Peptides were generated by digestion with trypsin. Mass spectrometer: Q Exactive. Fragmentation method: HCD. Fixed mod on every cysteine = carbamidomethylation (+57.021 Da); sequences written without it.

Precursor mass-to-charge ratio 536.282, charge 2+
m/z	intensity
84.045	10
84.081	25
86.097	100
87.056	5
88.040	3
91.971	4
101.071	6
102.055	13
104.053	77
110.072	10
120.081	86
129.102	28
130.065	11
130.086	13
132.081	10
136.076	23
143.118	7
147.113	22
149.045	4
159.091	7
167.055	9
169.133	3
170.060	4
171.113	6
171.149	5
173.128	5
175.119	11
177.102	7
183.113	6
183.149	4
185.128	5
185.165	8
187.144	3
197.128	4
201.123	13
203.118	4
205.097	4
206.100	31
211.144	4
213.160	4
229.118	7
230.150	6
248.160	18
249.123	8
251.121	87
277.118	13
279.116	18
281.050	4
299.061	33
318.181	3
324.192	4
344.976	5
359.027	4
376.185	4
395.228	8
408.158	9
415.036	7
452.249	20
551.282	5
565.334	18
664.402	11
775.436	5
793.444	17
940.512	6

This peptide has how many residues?
Residues: 9.

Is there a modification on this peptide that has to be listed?
The answer is no.

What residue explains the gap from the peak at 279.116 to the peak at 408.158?
Difference 129.042, in line with glutamate (E) (residue mass 129.043).

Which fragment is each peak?
y1+ at 147.113 | y2+ at 248.160 | y3+ at 395.228 | y4+ at 452.249 | y5+ at 565.334 | y6+ at 664.402 | y7+ at 793.444 | y8+ at 940.512 | b2+ at 279.116 | b3+ at 408.158 | y1-H2O+ at 129.102 | y1-NH3+ at 130.086 | y2-H2O+ at 230.150 | y6-NH3++ at 324.192 | y7-H2O+ at 775.436 | a2+ at 251.121 | int(LG-CO) at 143.118 | int(LG) at 171.113 | int(GF-CO) at 177.102 | int(VL-CO) at 185.165 | int(EV-CO) at 201.123 | int(GF) at 205.097 | int(VL) at 213.160 | int(EV) at 229.118 | int(FT) at 249.123 | int(FE) at 277.118 | int(LGF) at 318.181 | int(FEV) at 376.185 | imm(E-H2O) at 84.045 | imm(K-NH3) at 84.081 | imm(L/I) at 86.097 | imm(E) at 102.055 | imm(M) at 104.053 | imm(F) at 120.081

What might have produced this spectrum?
MFEVLGFTK - 0.99